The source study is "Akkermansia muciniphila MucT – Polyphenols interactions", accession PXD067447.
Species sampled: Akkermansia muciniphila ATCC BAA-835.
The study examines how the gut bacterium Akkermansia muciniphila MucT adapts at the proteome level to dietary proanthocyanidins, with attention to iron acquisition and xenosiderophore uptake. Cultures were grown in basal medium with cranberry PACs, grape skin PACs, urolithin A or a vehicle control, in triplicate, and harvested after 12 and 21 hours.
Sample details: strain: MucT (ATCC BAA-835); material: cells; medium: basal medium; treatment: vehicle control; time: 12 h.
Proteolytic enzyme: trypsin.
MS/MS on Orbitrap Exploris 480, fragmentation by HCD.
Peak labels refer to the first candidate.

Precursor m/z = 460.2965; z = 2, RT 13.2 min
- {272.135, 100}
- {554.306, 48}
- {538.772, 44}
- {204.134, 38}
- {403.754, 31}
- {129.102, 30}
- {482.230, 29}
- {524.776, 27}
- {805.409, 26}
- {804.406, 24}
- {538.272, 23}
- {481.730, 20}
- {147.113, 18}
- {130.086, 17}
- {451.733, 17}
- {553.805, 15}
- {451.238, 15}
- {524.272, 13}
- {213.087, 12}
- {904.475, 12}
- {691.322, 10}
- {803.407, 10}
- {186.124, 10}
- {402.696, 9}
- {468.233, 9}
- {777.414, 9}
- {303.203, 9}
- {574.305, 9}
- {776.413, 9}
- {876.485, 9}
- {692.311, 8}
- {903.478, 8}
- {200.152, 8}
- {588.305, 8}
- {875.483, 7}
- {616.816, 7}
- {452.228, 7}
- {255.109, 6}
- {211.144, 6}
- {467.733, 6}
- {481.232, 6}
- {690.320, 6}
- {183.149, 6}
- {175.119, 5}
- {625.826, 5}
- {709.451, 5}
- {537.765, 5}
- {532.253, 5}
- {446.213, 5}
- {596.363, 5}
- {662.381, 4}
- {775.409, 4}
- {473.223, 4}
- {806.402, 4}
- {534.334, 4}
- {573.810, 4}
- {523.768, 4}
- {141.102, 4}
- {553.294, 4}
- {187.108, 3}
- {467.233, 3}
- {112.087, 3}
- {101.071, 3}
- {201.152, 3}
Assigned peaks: 175.119 y1, 596.363 y5, 709.451 y6, 403.754 y7^2, 211.144 b2, 183.149 a2, 112.087 R-NH3 immonium
Putative peptide: LPLAPRPR (probable, 90%)
Mods: none | Elemental formula: C42H74N14O9 | Theoretical neutral mass: 918.5763 Da | Backbone bonds with an ion: 4 of 7 | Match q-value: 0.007 | Organism: Akkermansia muciniphila | Residues the ladder does not order: A4-P7